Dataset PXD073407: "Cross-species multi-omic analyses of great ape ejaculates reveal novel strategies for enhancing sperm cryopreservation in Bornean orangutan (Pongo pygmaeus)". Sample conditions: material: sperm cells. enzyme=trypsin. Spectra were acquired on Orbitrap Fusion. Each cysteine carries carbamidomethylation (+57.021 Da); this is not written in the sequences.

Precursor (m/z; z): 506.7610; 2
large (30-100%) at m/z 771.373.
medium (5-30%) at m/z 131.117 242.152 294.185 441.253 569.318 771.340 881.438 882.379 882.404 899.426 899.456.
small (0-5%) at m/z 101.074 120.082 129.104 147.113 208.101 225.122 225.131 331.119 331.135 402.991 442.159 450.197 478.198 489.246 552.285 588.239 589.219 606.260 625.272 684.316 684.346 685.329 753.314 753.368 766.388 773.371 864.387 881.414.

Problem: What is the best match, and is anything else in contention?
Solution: LQSDQFFK (99%)

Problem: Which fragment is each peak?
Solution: imm. F (120.082), y1-H2O (129.104), y1 (147.113), b2-NH3 (225.122), b2 (242.152), y2 (294.185), y3 (441.253), int(SDQF) (478.198), y4-NH3 (552.285), y4 (569.318), y5 (684.346), y6-H2O (753.368), y6 (771.373), y7-H2O (881.414), y7-NH3 (882.404), y7 (899.426)

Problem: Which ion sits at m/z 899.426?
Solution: The peak at m/z 899.426 is assigned to y7, which represents the last 7 residues (QSDQFFK), charge 1+.

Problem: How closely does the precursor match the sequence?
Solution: That is an error of +4.8 ppm, since the calculated m/z is 506.7585.